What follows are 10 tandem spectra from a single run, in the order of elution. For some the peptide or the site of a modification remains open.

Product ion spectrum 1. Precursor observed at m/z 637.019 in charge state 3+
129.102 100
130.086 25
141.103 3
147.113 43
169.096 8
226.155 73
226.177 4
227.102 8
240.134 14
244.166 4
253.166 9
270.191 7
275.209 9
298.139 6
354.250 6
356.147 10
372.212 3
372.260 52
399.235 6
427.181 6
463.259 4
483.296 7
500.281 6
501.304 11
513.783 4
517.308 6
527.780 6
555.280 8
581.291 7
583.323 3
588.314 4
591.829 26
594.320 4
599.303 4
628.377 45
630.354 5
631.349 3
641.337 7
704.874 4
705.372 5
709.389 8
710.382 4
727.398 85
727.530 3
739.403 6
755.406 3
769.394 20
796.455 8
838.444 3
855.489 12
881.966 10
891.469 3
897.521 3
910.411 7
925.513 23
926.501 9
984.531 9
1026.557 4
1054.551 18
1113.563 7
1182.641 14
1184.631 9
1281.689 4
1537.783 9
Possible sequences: no peptide assigned

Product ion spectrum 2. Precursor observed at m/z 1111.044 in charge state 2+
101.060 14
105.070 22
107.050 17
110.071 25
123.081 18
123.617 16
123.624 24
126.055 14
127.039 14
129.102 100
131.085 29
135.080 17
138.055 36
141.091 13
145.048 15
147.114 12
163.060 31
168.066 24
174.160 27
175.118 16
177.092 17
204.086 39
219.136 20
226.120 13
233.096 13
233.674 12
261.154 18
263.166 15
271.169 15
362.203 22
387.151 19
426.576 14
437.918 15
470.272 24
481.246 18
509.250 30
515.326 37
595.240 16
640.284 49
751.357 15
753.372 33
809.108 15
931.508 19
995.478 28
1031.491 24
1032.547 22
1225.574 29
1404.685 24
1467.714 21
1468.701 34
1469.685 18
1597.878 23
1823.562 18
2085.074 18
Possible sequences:
  INSGHMIGSTNLPFM[+15.9949]ELTNK picked at isotope +1 (likely, 80%)
  INSGHMIGSTN[+0.9840]LPFM[+15.9949]ELTNK (unlikely, 5%)
The 1 Da shift has two readings: isotope or deamidation.
Explained peaks for the leading candidate: [(147.114, "y1 +K"), (261.154, "y2 +N"), (362.203, "y3 +T"), (751.357, "y6 +M[+15.9949]EL"), (995.478, "y8 +PF"), (1467.714, "y13"), (509.250, "b5"), (640.284, "b6 +M"), (753.372, "b7 +I"), (129.102, "y1-18"), (110.071, "immonium H")]

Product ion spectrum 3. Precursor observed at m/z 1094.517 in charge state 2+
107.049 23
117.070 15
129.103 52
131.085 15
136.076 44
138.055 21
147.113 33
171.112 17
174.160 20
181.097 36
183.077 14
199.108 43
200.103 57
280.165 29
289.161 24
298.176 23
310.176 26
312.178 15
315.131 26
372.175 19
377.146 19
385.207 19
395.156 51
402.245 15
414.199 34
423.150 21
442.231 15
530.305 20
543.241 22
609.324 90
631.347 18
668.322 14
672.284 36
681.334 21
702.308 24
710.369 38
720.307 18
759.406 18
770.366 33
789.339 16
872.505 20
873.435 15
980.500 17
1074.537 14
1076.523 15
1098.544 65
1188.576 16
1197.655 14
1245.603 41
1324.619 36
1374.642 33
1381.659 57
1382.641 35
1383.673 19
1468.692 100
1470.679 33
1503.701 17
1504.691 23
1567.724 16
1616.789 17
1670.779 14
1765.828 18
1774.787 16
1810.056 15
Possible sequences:
  SN[+0.9840]GYPTVSGPEPQYTPTTYK (probable, 95%)
Explained peaks: [(147.113, "y1 +K"), (310.176, "y2 +Y"), (609.324, "y5 +PTT"), (710.369, "y6 +T"), (873.435, "y7 +Y"), (1098.544, "y9 +PQ"), (1381.659, "y12 +GPE"), (1468.692, "y13 +S"), (423.150, "b4"), (129.103, "y1-18"), (702.308, "b7-18"), (789.339, "b8-18"), (395.156, "a4"), (280.165, "int. PTV-18"), (298.176, "int. PTV"), (385.207, "int. PTVS"), (442.231, "int. PTVSG"), (136.076, "immonium Y")]

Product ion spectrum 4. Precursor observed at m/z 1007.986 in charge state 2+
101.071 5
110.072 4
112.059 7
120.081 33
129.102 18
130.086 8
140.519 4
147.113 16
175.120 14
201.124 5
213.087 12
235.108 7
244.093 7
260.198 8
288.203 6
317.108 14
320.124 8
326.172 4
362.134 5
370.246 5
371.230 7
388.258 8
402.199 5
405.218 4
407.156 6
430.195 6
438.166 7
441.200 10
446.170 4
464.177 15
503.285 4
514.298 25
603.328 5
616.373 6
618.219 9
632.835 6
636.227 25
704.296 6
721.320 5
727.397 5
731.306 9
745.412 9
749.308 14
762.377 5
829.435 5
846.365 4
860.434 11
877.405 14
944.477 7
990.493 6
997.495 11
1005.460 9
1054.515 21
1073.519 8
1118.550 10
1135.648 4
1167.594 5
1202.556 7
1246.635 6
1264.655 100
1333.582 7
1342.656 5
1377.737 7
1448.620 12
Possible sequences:
  GDFSGGDIPLGHDELDQIK picked at isotope +2 (confident, 99%)
Explained peaks: [(147.113, "y1 +K"), (260.198, "y2 +I"), (388.258, "y3 +Q"), (503.285, "y4 +D"), (616.373, "y5 +L"), (745.412, "y6 +E"), (860.434, "y7 +D"), (997.495, "y8 +H"), (1054.515, "y9 +G"), (1167.594, "y10 +L"), (1264.655, "y11 +P"), (632.835, "y11^2+"), (1377.737, "y12 +I"), (320.124, "b3 +GDF"), (407.156, "b4 +S"), (464.177, "b5 +G"), (636.227, "b7 +GD"), (749.308, "b8 +I"), (846.365, "b9 +P"), (129.102, "y1-18"), (130.086, "y1-17"), (370.246, "y3-18"), (371.230, "y3-17"), (727.397, "y6-18"), (1246.635, "y11-18"), (446.170, "b5-18"), (618.219, "b7-18"), (731.306, "b8-18"), (721.320, "a8"), (235.108, "int. FS"), (244.093, "int. DQ"), (317.108, "int. SGGD"), (326.172, "int. DIP"), (101.071, "immonium Q"), (110.072, "immonium H"), (120.081, "immonium F")]

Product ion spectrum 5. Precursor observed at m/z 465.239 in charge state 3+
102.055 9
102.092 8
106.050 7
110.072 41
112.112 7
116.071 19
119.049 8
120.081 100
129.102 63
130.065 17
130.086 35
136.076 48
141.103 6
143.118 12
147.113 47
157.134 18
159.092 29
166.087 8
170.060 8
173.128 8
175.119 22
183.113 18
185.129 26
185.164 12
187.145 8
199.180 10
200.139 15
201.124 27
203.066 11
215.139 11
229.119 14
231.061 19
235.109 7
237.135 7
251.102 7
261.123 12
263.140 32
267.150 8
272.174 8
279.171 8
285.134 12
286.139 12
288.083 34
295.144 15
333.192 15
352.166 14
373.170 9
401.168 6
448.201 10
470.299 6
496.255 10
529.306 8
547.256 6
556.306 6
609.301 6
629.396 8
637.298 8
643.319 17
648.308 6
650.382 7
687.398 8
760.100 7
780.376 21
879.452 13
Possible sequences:
  LDDGLVHFYWK picked at isotope +1 (confident, 99%)
Explained peaks: [(147.113, "y1 +K"), (333.192, "y2 +W"), (496.255, "y3 +Y"), (643.319, "y4 +F"), (780.376, "y5 +H"), (879.452, "y6 +V"), (229.119, "b2 +LD"), (401.168, "b4 +DG"), (129.102, "y1-18"), (130.086, "y1-17"), (201.124, "a2"), (373.170, "a4"), (203.066, "int. DD-28"), (231.061, "int. DD"), (237.135, "int. VH"), (285.134, "int. HF"), (286.139, "int. DGL"), (288.083, "int. DDG"), (448.201, "int. HFY"), (110.072, "immonium H"), (120.081, "immonium F"), (136.076, "immonium Y"), (159.092, "immonium W")]

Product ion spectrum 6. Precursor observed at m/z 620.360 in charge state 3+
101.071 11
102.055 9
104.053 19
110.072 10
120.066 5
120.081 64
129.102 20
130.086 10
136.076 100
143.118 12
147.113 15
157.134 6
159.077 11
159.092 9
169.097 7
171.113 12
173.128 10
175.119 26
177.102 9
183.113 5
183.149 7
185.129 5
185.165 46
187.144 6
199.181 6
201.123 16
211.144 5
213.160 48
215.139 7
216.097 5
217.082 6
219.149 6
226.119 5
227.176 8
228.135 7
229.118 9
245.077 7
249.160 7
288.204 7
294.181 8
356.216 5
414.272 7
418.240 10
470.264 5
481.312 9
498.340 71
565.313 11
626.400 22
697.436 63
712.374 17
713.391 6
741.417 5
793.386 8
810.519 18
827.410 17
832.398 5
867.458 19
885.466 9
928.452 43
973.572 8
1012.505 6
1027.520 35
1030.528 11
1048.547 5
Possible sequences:
  APTLSTGLGSYIAQPLLR picked at isotope +1 (confident, 99%)
Explained peaks: [(175.119, "y1 +R"), (288.204, "y2 +L"), (498.340, "y4 +PL"), (626.400, "y5 +Q"), (697.436, "y6 +A"), (810.519, "y7 +I"), (973.572, "y8 +Y"), (169.097, "b2 +AP"), (470.264, "b5 +TLS"), (741.417, "b8 +TGL"), (885.466, "b10 +GS"), (1048.547, "b11 +Y"), (481.312, "y4-17"), (867.458, "b10-18"), (1030.528, "b11-18"), (228.135, "int. GLG"), (101.071, "immonium Q"), (136.076, "immonium Y")]

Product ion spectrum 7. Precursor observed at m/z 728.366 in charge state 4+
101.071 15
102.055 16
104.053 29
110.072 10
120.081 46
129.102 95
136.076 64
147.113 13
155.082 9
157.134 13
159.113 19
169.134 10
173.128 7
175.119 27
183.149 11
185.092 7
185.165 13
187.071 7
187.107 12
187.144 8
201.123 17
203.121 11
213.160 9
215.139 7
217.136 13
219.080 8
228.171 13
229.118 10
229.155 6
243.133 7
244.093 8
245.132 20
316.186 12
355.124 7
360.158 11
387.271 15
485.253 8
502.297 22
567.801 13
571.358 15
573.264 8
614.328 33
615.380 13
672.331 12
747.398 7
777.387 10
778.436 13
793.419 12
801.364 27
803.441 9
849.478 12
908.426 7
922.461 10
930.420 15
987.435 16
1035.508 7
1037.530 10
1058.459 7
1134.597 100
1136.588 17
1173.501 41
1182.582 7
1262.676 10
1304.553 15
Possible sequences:
  SVDRDVEEGADMLMVKPGMAYLDIVR picked at isotope +1 (confident, 99%)
Explained peaks: [(175.119, "y1 +R"), (387.271, "y3 +IV"), (502.297, "y4 +D"), (615.380, "y5 +L"), (778.436, "y6 +Y"), (849.478, "y7 +A"), (1037.530, "y9 +GM"), (1134.597, "y10 +P"), (567.801, "y10^2+"), (1262.676, "y11 +K"), (803.441, "y14^2+ +LMV"), (187.107, "b2 +SV"), (573.264, "b5 +DRD"), (672.331, "b6 +V"), (801.364, "b7 +E"), (930.420, "b8 +E"), (987.435, "b9 +G"), (1058.459, "b10 +A"), (1173.501, "b11 +D"), (1304.553, "b12 +M"), (159.113, "a2"), (155.082, "int. PG"), (185.165, "int. IV-28"), (187.071, "int. EG"), (201.123, "int. VE-28"), (213.160, "int. IV"), (217.136, "int. ML-28"), (228.171, "int. VK"), (229.118, "int. VE"), (244.093, "int. GAD"), (245.132, "int. ML"), (360.158, "int. DML"), (102.055, "immonium E"), (104.053, "immonium M"), (136.076, "immonium Y")]

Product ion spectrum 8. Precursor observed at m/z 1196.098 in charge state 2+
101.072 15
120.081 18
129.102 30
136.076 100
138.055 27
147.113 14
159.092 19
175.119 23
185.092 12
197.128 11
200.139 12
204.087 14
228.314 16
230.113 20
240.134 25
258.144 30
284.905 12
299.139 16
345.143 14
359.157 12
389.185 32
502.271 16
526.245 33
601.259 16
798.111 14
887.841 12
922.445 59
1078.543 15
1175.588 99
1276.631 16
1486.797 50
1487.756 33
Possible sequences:
  GSLMITEGDPLTPGVPAIDGMYR picked at isotope +1 (probable, 90%)
Explained peaks: [(175.119, "y1 +R"), (526.245, "y4 +GMY"), (922.445, "y8"), (1078.543, "y10 +GV"), (1175.588, "y11 +P"), (1276.631, "y12 +T"), (1486.797, "y14 +PL"), (258.144, "b3 +GSL"), (389.185, "b4 +M"), (502.271, "b5 +I"), (240.134, "b3-18"), (197.128, "int. VP"), (136.076, "immonium Y")]

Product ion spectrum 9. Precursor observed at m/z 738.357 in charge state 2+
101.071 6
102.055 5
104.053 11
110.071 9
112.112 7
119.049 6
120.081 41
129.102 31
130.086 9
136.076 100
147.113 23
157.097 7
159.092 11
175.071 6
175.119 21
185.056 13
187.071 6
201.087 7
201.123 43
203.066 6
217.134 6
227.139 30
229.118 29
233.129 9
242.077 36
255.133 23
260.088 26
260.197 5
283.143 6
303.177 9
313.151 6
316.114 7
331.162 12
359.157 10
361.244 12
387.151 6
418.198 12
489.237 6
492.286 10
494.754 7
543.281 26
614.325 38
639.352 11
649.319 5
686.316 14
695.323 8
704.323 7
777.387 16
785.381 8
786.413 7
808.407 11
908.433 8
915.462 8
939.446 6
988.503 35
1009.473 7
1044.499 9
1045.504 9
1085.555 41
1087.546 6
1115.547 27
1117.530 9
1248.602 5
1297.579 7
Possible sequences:
  DSGVAEEFFMTLK picked at isotope +2 (confident, 99%)
Explained peaks: [(147.113, "y1 +K"), (260.197, "y2 +L"), (361.244, "y3 +T"), (492.286, "y4 +M"), (639.352, "y5 +F"), (786.413, "y6 +F"), (915.462, "y7 +E"), (1044.499, "y8 +E"), (1115.547, "y9 +A"), (203.066, "b2 +DS"), (260.088, "b3 +G"), (359.157, "b4 +V"), (129.102, "y1-18"), (130.086, "y1-17"), (185.056, "b2-18"), (242.077, "b3-18"), (175.071, "a2"), (331.162, "a4"), (102.055, "immonium E"), (104.053, "immonium M"), (120.081, "immonium F"), (1045.504, "y8 M+1")]

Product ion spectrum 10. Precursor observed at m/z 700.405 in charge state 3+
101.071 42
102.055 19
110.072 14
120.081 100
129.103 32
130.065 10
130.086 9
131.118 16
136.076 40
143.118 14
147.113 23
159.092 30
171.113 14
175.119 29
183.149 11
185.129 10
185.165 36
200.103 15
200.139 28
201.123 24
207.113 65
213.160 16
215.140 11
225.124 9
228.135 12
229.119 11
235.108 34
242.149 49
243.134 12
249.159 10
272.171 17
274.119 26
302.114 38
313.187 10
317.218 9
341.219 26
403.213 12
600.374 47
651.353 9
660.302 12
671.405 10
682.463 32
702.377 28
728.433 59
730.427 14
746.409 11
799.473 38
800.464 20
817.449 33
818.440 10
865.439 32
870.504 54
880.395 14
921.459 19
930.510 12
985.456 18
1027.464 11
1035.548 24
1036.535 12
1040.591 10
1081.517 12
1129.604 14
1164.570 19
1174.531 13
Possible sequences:
  LVQIEYALQAVAAGAPSVGIK picked at isotope +1 (confident, 98%)
Explained peaks: [(147.113, "y1 +K"), (317.218, "y3 +GI"), (600.374, "y6 +PSV"), (671.405, "y7 +A"), (728.433, "y8 +G"), (799.473, "y9 +A"), (870.504, "y10 +A"), (1040.591, "y12 +AV"), (213.160, "b2 +LV"), (341.219, "b3 +Q"), (746.409, "b6 +IEY"), (817.449, "b7 +A"), (1129.604, "b10 +LQA"), (129.103, "y1-18"), (130.086, "y1-17"), (185.165, "a2"), (200.103, "int. AAG"), (242.149, "int. AVA"), (313.187, "int. ALQ"), (101.071, "immonium Q"), (102.055, "immonium E"), (136.076, "immonium Y")]

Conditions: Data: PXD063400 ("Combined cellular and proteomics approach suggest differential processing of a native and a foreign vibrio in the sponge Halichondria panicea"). Material from Halichondria panicea was analysed. Sample conditions: material: dissociated sponge cells. Digested with trypsin. How were the spectra acquired? On Q Exactive Plus, using HCD.